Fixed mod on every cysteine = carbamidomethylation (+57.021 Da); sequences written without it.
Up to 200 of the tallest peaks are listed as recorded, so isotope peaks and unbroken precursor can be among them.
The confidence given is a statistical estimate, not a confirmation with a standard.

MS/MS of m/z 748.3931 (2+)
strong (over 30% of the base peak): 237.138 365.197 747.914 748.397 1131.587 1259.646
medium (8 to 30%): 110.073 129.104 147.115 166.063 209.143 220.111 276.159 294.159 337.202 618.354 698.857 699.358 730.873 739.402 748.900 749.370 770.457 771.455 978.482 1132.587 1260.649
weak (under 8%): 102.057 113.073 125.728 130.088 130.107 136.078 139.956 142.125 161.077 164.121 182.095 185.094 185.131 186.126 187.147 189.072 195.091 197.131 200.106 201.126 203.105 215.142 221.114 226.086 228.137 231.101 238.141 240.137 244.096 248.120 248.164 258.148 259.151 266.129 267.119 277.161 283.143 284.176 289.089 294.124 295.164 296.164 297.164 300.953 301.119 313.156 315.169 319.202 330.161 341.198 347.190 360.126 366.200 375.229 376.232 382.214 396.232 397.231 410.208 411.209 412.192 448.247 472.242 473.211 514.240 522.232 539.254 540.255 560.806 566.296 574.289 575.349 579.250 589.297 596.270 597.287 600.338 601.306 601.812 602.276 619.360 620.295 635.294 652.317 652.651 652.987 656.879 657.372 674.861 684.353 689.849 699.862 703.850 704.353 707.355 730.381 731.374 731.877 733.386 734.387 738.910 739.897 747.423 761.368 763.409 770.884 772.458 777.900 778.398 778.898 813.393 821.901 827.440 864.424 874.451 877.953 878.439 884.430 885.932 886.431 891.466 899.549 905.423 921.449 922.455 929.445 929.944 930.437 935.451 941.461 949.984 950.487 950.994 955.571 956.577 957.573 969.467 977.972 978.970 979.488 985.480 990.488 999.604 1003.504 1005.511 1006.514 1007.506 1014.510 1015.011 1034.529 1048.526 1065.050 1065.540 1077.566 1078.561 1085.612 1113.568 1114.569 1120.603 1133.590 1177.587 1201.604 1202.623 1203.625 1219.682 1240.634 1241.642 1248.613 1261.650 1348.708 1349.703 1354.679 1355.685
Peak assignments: 147.115 = y1 +K | 248.164 = y2 +T | 319.202 = y3 +A | 448.247 = y4 +E | 618.354 = y6 +GI | 733.386 = y7 +D | 864.424 = y8 +M | 921.449 = y9 +G | 1034.529 = y10 +L | 1131.587 = y11 +P | 566.296 = y11²⁺ | 1202.623 = y12 +A | 1259.646 = y13 +G | 698.857 = y14²⁺ +H | 237.138 = b2 +VH | 294.159 = b3 +G | 365.197 = b4 +A | 763.409 = b8 | 878.439 = b9 +D | 935.451 = b10 +G | 1177.587 = b12 +IE | 589.297 = b12²⁺ | 1248.613 = b13 +A | 129.104 = y1-H2O | 130.088 = y1-NH3 | 600.338 = y6-H2O | 1113.568 = y11-H2O | 1241.642 = y13-H2O | 689.849 = y14-H2O²⁺ | 347.190 = b4-H2O | 209.143 = a2 | 337.202 = a4 | 748.397 = prec²⁺ | 161.077 = GM-CO internal | 189.072 = GM internal | 195.091 = HG internal | 266.129 = HGA internal | 514.240 = PLGMD internal | 102.057 = imm. E | 110.073 = imm. H | 130.107 = y1-H2O+i | 238.141 = b2+i | 295.164 = b3+i | 366.200 = b4+i | 619.360 = y6+i | 699.358 = y14²⁺+i | 699.862 = y14²⁺+2i | 734.387 = y7+i | 748.900 = prec²⁺+i | 922.455 = y9+i | 1114.569 = y11-H2O+i | 1132.587 = y11+i | 1133.590 = y11+2i | 1203.625 = y12+i | 1260.649 = y13+i | 1261.650 = y13+2i
Possible sequences:
  VHGAPLGMDGIEATK	0.99
Modifications: none
Calculated mass: 1494.7501 Da
Explained intensity: 53%
Protein: Transketolase (tkt, A0AAW8R8E8)
Neutral mass: 1494.772 Da
Residues the ladder does not order: none

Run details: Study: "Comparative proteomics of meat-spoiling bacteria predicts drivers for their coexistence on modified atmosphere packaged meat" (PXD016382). Sample details: material: bacterial cells; medium: meat simulation medium; time: exponential growth phase. Digestion enzyme: trypsin. For these measurements the instrument was Q Exactive HF-X and fragmentation was done by HCD.